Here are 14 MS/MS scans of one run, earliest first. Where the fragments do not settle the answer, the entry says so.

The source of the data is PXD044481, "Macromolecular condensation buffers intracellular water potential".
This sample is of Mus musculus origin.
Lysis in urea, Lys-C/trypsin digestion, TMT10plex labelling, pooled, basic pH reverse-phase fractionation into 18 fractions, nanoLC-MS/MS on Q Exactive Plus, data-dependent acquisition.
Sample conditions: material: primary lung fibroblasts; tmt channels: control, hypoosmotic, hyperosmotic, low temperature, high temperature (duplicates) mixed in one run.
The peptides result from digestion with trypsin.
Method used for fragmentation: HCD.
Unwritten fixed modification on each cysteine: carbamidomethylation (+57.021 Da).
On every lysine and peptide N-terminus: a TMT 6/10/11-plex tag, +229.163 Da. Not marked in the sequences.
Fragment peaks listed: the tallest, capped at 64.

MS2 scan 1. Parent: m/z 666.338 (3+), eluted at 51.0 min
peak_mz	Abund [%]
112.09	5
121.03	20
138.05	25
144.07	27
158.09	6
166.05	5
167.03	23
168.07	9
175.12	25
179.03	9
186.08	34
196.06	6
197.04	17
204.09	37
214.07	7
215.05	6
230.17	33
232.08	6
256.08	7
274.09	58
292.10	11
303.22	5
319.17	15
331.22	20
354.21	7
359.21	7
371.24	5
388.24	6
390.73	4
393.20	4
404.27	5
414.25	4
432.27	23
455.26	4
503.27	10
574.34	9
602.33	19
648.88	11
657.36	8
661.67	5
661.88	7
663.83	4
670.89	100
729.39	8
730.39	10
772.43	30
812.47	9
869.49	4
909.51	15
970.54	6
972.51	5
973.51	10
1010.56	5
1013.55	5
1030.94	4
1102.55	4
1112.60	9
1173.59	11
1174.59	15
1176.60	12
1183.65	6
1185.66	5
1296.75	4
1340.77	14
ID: TTPPTAATPVR plus O-linked sugar of composition HexNAc1Hex1NeuAc1 (+656.228 Da), site not determined, probable, 90%
Matched peaks: 112.09 Imm-R-NH3 | 138.05 oxonium HexNAc fragment | 144.07 oxonium HexNAc fragment | 158.09 y1-NH3 | 168.07 oxonium HexNAc-2H2O | 175.12 y1 | 186.08 oxonium HexNAc-H2O | 204.09 oxonium HexNAc | 230.17 intact tag | 274.09 oxonium NeuAc-H2O | 292.10 oxonium NeuAc | 303.22 a1 | 331.22 b1 | 354.21 y3-NH3 | 371.24 y3 | 404.27 a2 | 414.25 b2-H2O | 432.27 b2 | 455.26 y9++ | 670.89 Y0++ | 772.43 Y1++ | 812.47 y8 | 869.49 b7 | 909.51 y9 | 970.54 b8 | 1010.56 y10 | 1340.77 Y0

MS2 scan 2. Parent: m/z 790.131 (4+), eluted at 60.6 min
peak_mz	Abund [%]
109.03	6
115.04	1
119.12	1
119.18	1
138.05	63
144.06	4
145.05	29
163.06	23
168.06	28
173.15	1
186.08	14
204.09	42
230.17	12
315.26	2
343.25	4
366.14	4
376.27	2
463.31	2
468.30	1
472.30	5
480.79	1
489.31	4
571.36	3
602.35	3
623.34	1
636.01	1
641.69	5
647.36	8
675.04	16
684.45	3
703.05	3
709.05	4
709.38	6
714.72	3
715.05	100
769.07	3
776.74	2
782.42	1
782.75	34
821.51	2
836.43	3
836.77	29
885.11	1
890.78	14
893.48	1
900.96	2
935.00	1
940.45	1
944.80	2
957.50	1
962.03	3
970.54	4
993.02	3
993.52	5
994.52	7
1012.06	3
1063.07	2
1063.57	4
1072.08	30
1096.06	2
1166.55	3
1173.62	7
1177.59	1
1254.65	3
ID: IEVLHRPEN[+1216.4229]CSK as its M+1 isotope, probable, 90%
Formula: C124[13C]8H220N24[15N]2O59S
Intensity explained: 74%
Cleavages seen: 10 of 11
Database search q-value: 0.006
Taxon: Mus musculus
Matched peaks: 138.05 oxonium HexNAc fragment | 144.06 oxonium HexNAc fragment | 168.06 oxonium HexNAc-2H2O | 186.08 oxonium HexNAc-H2O | 204.09 oxonium HexNAc | 230.17 intact tag | 315.26 a1 | 343.25 b1 | 366.14 oxonium HexHexNAc | 376.27 y1 | 463.31 y2 | 472.30 b2 | 480.79 b6-NH3++ | 489.31 b6++ | 571.36 b3 | 602.35 b8++ | 623.34 y3 | 647.36 Y0+++ | 684.45 b4 | 715.05 Y1+++ | 782.75 Y2+++ | 821.51 b5 | 836.77 Y3+++ | 890.78 Y4+++ | 944.80 Y5+++ | 970.54 Y0++ | 1072.08 Y1++ | 1173.62 Y2++ | 1254.65 Y3++

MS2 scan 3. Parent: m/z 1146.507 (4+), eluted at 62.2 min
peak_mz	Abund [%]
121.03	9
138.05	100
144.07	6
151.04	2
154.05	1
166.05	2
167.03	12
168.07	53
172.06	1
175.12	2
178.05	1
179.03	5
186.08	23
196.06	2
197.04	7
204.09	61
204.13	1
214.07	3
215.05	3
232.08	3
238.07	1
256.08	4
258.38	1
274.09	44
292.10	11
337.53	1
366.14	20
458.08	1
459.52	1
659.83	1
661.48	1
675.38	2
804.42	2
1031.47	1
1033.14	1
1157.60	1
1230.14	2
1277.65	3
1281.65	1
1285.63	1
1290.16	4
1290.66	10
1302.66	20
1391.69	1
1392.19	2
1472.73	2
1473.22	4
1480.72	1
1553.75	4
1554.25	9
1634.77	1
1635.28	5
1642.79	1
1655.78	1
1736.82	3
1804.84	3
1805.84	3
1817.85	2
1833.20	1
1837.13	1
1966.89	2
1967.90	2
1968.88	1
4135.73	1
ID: unknown

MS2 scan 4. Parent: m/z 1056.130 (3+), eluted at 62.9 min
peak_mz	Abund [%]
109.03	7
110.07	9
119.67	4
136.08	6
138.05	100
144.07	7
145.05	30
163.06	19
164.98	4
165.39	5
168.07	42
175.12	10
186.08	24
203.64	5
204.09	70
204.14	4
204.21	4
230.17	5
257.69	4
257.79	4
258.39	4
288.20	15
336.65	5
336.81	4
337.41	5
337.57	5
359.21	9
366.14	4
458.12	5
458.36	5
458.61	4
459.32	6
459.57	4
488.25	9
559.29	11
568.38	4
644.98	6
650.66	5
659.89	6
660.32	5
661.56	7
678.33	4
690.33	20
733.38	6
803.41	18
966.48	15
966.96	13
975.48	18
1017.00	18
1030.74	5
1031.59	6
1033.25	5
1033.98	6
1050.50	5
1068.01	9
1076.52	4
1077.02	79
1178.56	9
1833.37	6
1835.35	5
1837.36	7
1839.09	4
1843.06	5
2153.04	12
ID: EEAMLYHN[+1216.4229]QTSELR, probable, 90%
Formula: C126[13C]4H209N24[15N]O63S
Intensity explained: 65%
Cleavages seen: 9 of 13
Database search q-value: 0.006
Taxon: Mus musculus
Matched peaks: 110.07 Imm-H | 136.08 Imm-Y | 138.05 oxonium HexNAc fragment | 144.07 oxonium HexNAc fragment | 168.07 oxonium HexNAc-2H2O | 175.12 y1 | 186.08 oxonium HexNAc-H2O | 204.09 oxonium HexNAc | 230.17 intact tag | 288.20 y2 | 359.21 b1 | 366.14 oxonium HexHexNAc | 488.25 b2 | 559.29 b3 | 650.66 Y0+++ | 690.33 b4 | 733.38 y6 | 803.41 b5 | 966.48 b6 | 975.48 Y0++ | 1077.02 Y1++ | 1178.56 Y2++ | 2153.04 Y1

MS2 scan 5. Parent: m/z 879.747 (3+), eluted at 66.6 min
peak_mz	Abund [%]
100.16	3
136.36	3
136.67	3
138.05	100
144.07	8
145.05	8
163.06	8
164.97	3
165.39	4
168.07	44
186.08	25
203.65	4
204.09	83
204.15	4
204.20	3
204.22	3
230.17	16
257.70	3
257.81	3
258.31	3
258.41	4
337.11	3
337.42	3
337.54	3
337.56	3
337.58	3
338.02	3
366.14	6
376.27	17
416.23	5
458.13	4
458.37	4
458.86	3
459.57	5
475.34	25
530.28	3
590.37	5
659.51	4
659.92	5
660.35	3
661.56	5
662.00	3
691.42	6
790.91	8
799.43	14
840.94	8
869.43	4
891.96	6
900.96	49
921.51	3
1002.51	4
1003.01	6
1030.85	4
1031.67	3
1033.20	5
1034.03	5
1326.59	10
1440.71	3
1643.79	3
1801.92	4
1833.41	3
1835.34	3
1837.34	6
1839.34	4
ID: GENFTETDVK with an N-glycan of about 1038 Da, composition not settled, taking the precursor as the M+1 isotope peak, probable, 90%
Matched peaks: 138.05 oxonium HexNAc fragment | 144.07 oxonium HexNAc fragment | 168.07 oxonium HexNAc-2H2O | 186.08 oxonium HexNAc-H2O | 204.09 oxonium HexNAc | 230.17 intact tag | 366.14 oxonium HexHexNAc | 376.27 y1 | 416.23 b2 | 475.34 y2 | 530.28 b3 | 590.37 y3 | 691.42 y4 | 799.43 Y0++ | 900.96 Y1++ | 921.51 y6 | 1002.51 Y2++ | 1003.01 Y2++ isotope

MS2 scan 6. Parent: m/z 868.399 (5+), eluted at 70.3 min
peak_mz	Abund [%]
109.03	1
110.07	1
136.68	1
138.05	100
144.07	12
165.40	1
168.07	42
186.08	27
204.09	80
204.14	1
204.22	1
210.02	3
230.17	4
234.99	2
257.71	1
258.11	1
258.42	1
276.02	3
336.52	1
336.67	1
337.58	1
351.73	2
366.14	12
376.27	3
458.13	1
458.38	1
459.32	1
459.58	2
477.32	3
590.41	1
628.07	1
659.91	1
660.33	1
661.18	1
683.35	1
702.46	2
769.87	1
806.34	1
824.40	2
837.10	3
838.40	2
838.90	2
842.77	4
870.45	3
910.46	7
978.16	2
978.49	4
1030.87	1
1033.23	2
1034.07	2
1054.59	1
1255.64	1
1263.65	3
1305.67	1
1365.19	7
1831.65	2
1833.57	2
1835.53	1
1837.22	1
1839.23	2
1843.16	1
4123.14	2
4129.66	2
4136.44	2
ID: KDTCAQECSHFNLTK with an N-glycan of about 1810 Da, composition not settled, taking the precursor as the M+2 isotope peak, probable, 90%
Matched peaks: 110.07 Imm-H | 138.05 oxonium HexNAc fragment | 144.07 oxonium HexNAc fragment | 168.07 oxonium HexNAc-2H2O | 186.08 oxonium HexNAc-H2O | 204.09 oxonium HexNAc | 230.17 intact tag | 258.11 internal QE | 351.73 b2++ | 366.14 oxonium HexHexNAc | 376.27 y1 | 477.32 y2 | 590.41 y3 | 702.46 b2 | 769.87 b9++ | 838.40 b10++ | 838.90 b10++ isotope | 842.77 Y0+++ | 910.46 Y1+++ | 978.16 Y2+++ | 978.49 Y2+++ isotope | 1263.65 Y0++ | 1365.19 Y1++

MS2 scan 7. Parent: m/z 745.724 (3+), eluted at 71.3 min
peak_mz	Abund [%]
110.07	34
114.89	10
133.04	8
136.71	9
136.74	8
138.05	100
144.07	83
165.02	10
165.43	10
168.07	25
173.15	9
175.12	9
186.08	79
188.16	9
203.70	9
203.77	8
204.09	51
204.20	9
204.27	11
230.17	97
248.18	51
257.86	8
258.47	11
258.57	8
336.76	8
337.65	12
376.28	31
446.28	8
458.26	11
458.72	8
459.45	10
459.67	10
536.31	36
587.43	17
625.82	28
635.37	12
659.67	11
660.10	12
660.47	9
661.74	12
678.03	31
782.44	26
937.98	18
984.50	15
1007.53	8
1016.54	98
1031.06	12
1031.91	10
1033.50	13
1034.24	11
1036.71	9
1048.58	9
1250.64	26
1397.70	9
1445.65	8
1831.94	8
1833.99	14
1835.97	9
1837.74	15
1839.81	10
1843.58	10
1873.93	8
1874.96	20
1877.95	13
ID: KTCAESDFVCK with O-linked sugar of composition HexNAc1 (+203.079 Da) (unlocalised), probable, 90%
Matched peaks: 133.04 Imm-C(cam) | 138.05 oxonium HexNAc fragment | 144.07 oxonium HexNAc fragment | 168.07 oxonium HexNAc-2H2O | 186.08 oxonium HexNAc-H2O | 204.09 oxonium HexNAc | 230.17 intact tag | 376.28 y1 | 536.31 y2 | 587.43 b1 | 625.82 b7++ | 635.37 y3 | 660.47 a2 | 678.03 Y0+++ | 782.44 y4 | 984.50 y6 | 1016.54 Y0++ | 1048.58 b5 | 1250.64 b7 | 1397.70 b8 | 1445.65 y10

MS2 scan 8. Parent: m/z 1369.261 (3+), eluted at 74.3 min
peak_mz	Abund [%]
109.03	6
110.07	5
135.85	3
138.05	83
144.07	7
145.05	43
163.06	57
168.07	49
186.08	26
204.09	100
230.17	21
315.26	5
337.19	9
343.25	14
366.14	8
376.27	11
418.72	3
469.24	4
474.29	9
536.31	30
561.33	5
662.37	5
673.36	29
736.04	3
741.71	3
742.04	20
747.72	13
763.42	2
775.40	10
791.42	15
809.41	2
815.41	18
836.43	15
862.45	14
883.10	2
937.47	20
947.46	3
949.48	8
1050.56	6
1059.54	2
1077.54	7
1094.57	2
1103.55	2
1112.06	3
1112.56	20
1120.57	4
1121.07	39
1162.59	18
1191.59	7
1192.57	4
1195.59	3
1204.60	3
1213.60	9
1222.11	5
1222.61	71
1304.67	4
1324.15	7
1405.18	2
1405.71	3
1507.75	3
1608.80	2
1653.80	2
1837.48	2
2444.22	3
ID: LMSTEASQN[+1864.6342]ITYHCK, probable, 90%
Formula: C160[13C]8H275N25[15N]2O85S2
Intensity explained: 74%
Cleavages seen: 14 of 14
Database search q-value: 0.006
Taxon: Mus musculus
Matched peaks: 110.07 Imm-H | 138.05 oxonium HexNAc fragment | 144.07 oxonium HexNAc fragment | 168.07 oxonium HexNAc-2H2O | 186.08 oxonium HexNAc-H2O | 204.09 oxonium HexNAc | 230.17 intact tag | 315.26 a1 | 337.19 y3++ | 343.25 b1 | 366.14 oxonium HexHexNAc | 376.27 y1 | 418.72 y4++ | 469.24 y5++ | 474.29 b2 | 536.31 y2 | 561.33 b3 | 662.37 b4 | 673.36 y3 | 747.72 Y0+++ | 763.42 a5 | 791.42 b5 | 815.41 Y1+++ | 836.43 y4 | 862.45 b6 | 883.10 Y2+++ | 937.47 y5 | 949.48 b7 | 1050.56 y6 | 1059.54 b8-H2O | 1077.54 b8 | 1121.07 Y0++ | 1191.59 b9 | 1222.61 Y1++ | 1304.67 b10 | 1324.15 Y2++ | 1405.18 Y3++ | 1405.71 b11 | 2444.22 Y1

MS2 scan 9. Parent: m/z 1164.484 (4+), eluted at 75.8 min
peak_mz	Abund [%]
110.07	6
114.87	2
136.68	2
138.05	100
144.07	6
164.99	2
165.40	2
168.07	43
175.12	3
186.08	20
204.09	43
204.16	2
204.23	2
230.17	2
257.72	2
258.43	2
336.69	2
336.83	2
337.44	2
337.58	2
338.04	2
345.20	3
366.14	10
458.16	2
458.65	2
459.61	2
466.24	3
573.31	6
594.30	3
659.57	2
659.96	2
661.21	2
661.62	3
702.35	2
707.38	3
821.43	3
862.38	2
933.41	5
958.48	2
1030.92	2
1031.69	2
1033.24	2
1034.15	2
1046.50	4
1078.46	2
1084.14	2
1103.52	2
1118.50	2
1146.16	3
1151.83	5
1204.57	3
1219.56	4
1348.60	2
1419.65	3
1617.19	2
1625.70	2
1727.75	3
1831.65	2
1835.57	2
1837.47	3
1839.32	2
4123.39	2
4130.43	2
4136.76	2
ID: DLDECALGTHNCSEAETCHNIQGSFR, glycosylated (about 1403 Da of glycan, composition uncertain), taking the precursor as the M+1 isotope peak, probable, 90%
Matched peaks: 110.07 Imm-H | 138.05 oxonium HexNAc fragment | 144.07 oxonium HexNAc fragment | 168.07 oxonium HexNAc-2H2O | 175.12 y1 | 186.08 oxonium HexNAc-H2O | 204.09 oxonium HexNAc | 230.17 intact tag | 345.20 b1 | 366.14 oxonium HexHexNAc | 466.24 y4 | 573.31 b3 | 594.30 y5 | 702.35 b4 | 707.38 y6 | 821.43 y7 | 862.38 b5 | 933.41 b6 | 958.48 y8 | 1046.50 b7 | 1084.14 Y0+++ | 1103.52 b8 | 1151.83 Y1+++ | 1204.57 b9 | 1219.56 y10 | 1348.60 y11 | 1419.65 y12 | 1625.70 Y0++

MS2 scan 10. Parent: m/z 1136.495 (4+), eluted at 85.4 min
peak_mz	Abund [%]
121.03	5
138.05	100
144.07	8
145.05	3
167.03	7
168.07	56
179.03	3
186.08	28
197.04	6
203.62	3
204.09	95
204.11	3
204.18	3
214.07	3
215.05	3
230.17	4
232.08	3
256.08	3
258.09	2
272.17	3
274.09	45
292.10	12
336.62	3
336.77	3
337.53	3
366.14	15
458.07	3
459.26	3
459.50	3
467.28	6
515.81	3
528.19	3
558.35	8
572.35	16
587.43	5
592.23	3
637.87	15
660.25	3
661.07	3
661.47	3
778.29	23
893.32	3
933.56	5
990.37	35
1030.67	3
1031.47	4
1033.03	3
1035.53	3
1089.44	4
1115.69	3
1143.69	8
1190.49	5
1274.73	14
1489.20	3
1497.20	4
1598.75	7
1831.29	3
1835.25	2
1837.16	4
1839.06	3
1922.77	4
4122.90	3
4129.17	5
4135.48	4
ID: KVSCPIMPCSN[+1548.5448]ATVPDGECCPR as its M+1 isotope, probable, 90%
Formula: C176[13C]8H303N37[15N]2O82S5
Intensity explained: 81%
Cleavages seen: 12 of 21
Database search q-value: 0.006
Taxon: Mus musculus
Matched peaks: 138.05 oxonium HexNAc fragment | 144.07 oxonium HexNAc fragment | 168.07 oxonium HexNAc-2H2O | 186.08 oxonium HexNAc-H2O | 204.09 oxonium HexNAc | 230.17 intact tag | 258.09 internal CP | 272.17 y2 | 274.09 oxonium NeuAc-H2O | 292.10 oxonium NeuAc | 366.14 oxonium HexHexNAc | 467.28 b4++ | 515.81 b5++ | 528.19 oxonium Hex2HexNAc | 572.35 b6++ | 587.43 b1 | 592.23 y4 | 637.87 b7++ | 778.29 y6 | 893.32 y7 | 933.56 b4 | 990.37 y8 | 1089.44 y9 | 1115.69 a6 | 1143.69 b6 | 1190.49 y10 | 1274.73 b7 | 1497.20 Y0++ | 1598.75 Y1++

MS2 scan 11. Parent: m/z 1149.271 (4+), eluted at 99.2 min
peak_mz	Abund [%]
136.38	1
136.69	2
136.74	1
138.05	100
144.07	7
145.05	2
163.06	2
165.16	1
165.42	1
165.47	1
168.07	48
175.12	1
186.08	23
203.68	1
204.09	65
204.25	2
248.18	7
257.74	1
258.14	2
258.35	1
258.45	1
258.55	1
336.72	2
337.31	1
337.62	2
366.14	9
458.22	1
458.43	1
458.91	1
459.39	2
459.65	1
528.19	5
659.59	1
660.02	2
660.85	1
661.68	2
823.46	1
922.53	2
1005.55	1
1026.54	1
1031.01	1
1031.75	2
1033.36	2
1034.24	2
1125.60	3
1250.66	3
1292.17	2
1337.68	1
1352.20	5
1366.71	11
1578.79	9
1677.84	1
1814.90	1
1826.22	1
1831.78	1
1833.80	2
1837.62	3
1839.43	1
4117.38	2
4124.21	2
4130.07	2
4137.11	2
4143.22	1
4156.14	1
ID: NASLAHVPDPYTQAFLTQAAR carrying about 2093 Da of N-glycan of unsettled composition, taking the precursor as the M+1 isotope peak, probable, 90%
Matched peaks: 138.05 oxonium HexNAc fragment | 144.07 oxonium HexNAc fragment | 168.07 oxonium HexNAc-2H2O | 175.12 y1 | 186.08 oxonium HexNAc-H2O | 204.09 oxonium HexNAc | 366.14 oxonium HexHexNAc | 528.19 oxonium Hex2HexNAc | 823.46 b6 | 922.53 b7 | 1005.55 y9 | 1250.66 Y0++ | 1352.20 Y1++ | 1366.71 y12 | 1578.79 y14 | 1814.90 y16

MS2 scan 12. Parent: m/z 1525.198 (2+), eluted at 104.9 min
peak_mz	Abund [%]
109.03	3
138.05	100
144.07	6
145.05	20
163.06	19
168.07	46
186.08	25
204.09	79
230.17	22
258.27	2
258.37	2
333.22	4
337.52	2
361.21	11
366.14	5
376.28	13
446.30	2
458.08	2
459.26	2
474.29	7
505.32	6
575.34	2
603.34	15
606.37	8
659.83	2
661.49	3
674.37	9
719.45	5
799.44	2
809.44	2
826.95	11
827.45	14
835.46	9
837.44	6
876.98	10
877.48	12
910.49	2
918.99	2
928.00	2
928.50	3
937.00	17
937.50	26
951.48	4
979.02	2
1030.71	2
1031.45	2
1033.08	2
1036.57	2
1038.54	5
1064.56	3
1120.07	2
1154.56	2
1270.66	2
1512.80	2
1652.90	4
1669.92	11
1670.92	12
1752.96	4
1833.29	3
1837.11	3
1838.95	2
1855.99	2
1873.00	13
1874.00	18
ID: MLEAYN[+1378.4757]LTEK as its M+1 isotope, probable, 90%
Formula: C121[13C]8H212N16[15N]2O62S
Intensity explained: 77%
Cleavages seen: 9 of 9
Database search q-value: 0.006
Taxon: Mus musculus
Matched peaks: 138.05 oxonium HexNAc fragment | 144.07 oxonium HexNAc fragment | 168.07 oxonium HexNAc-2H2O | 186.08 oxonium HexNAc-H2O | 204.09 oxonium HexNAc | 230.17 intact tag | 333.22 a1 | 361.21 b1 | 366.14 oxonium HexHexNAc | 376.28 y1 | 446.30 a2 | 474.29 b2 | 505.32 y2 | 575.34 a3 | 603.34 b3 | 606.37 y3 | 674.37 b4 | 719.45 y4 | 809.44 a5 | 835.46 Y0++ | 837.44 b5 | 937.00 Y1++ | 937.50 Y1++ isotope | 951.48 b6 | 1036.57 a7 | 1038.54 Y2++ | 1064.56 b7 | 1669.92 Y0 | 1670.92 Y0 isotope | 1873.00 Y1 | 1874.00 Y1 isotope

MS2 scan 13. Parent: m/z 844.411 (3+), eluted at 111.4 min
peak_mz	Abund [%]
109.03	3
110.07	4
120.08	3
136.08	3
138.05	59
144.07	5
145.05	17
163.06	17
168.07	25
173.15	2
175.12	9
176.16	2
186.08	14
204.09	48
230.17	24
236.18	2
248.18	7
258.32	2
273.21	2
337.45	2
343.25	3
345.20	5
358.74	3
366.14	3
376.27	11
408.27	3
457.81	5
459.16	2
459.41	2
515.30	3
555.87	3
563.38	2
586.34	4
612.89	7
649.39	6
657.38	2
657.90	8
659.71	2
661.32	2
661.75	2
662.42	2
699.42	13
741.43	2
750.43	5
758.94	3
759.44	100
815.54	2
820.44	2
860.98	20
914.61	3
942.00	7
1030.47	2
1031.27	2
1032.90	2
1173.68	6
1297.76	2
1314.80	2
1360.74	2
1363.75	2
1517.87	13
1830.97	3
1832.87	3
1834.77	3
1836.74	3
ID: DGLALN[+1216.4229]LTLR, probable, 90%
Formula: C101[13C]4H180N17[15N]O52
Intensity explained: 68%
Cleavages seen: 5 of 9
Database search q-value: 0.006
Taxon: Mus musculus
Matched peaks: 138.05 oxonium HexNAc fragment | 144.07 oxonium HexNAc fragment | 168.07 oxonium HexNAc-2H2O | 175.12 y1 | 186.08 oxonium HexNAc-H2O | 204.09 oxonium HexNAc | 230.17 intact tag | 345.20 b1 | 366.14 oxonium HexHexNAc | 515.30 b3 | 586.34 b4 | 657.90 Y0++ | 699.42 b5 | 759.44 Y1++ | 860.98 Y2++ | 942.00 Y3++ | 1314.80 Y0 | 1517.87 Y1

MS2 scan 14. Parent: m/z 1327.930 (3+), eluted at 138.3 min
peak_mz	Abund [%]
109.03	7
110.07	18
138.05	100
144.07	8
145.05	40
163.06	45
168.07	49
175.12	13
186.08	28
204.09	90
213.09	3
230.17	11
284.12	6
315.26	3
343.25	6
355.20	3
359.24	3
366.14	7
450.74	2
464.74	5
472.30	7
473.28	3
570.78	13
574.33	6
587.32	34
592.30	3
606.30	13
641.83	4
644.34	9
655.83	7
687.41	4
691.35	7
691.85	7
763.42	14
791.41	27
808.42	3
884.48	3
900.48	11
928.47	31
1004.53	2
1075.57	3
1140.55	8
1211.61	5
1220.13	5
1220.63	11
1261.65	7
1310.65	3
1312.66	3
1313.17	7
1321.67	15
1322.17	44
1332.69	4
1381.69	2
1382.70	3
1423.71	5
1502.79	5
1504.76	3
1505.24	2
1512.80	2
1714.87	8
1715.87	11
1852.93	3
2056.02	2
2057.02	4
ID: LEDGFHPDAVAWAN[+1540.5285]LTNAIR as its M+2 isotope, probable, 90%
Formula: C165[13C]4H264N31[15N]O77
Intensity explained: 77%
Cleavages seen: 15 of 19
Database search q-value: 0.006
Taxon: Mus musculus
Matched peaks: 110.07 Imm-H | 138.05 oxonium HexNAc fragment | 144.07 oxonium HexNAc fragment | 168.07 oxonium HexNAc-2H2O | 175.12 y1 | 186.08 oxonium HexNAc-H2O | 204.09 oxonium HexNAc | 213.09 internal PD | 230.17 intact tag | 284.12 internal PDA | 315.26 a1 | 343.25 b1 | 359.24 y3 | 366.14 oxonium HexHexNAc | 464.74 b6++ | 472.30 b2 | 473.28 y4 | 570.78 b8++ | 574.33 y5 | 587.32 b3 | 606.30 b9++ | 644.34 b4 | 655.83 b10++ | 687.41 y6 | 691.35 b11++ | 691.85 b11++ isotope | 763.42 a5 | 791.41 b5 | 900.48 a6 | 928.47 b6 | 1140.55 b8 | 1220.13 Y0++ | 1220.63 Y0++ isotope | 1310.65 b10 | 1321.67 Y1++ | 1322.17 Y1++ isotope | 1381.69 b11 | 1382.70 b11 isotope | 1852.93 y17